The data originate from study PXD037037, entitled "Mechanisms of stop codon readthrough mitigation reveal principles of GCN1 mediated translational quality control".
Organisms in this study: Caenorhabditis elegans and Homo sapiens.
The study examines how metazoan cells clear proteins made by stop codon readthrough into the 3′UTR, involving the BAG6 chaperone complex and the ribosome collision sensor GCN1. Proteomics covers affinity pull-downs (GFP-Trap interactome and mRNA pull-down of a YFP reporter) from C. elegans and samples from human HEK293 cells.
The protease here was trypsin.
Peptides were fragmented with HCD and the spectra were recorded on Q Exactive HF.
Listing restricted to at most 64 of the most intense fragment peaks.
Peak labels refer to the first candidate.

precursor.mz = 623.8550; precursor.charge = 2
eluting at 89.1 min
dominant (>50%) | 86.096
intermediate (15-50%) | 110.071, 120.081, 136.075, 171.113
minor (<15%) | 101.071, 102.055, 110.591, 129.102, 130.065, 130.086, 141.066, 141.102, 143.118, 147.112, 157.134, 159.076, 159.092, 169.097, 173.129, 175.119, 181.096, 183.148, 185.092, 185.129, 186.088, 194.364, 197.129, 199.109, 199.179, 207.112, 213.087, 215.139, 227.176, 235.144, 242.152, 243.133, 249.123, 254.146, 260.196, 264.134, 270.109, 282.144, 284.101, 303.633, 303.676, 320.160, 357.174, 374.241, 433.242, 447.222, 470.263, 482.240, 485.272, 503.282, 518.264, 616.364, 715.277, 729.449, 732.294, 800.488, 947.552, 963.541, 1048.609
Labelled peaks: 86.096 immonium L/I; 102.055 immonium E; 120.081 immonium F; 129.102 y1-H2O; 130.086 y1-NH3; 147.112 y1; 157.134 internal-AI-CO; 171.113 a2; 181.096 b2-H2O; 185.129 internal-AI; 199.109 b2; 199.179 internal-II-CO; 215.139 internal-IE-CO; 227.176 internal-II; 243.133 internal-IE; 249.123 internal-TF; 260.196 y2; 282.144 b3-H2O; 320.160 internal-TFA; 357.174 internal-IEN; 374.241 y3; 433.242 internal-TFAI; 447.222 b4; 470.263 internal-IIEN; 485.272 y4-H2O; 503.282 y4; 518.264 b5; 616.364 y5; 729.449 y6; 800.488 y7; 947.552 y8; 1048.609 y9
What it could be:
#1 PTTFAIIENLK 99%
Explained intensity: 66% | Source protein: C1GALT1-specific chaperone 1 (C1GALT1C1, Q96EU7) | Protein's organism: Homo sapiens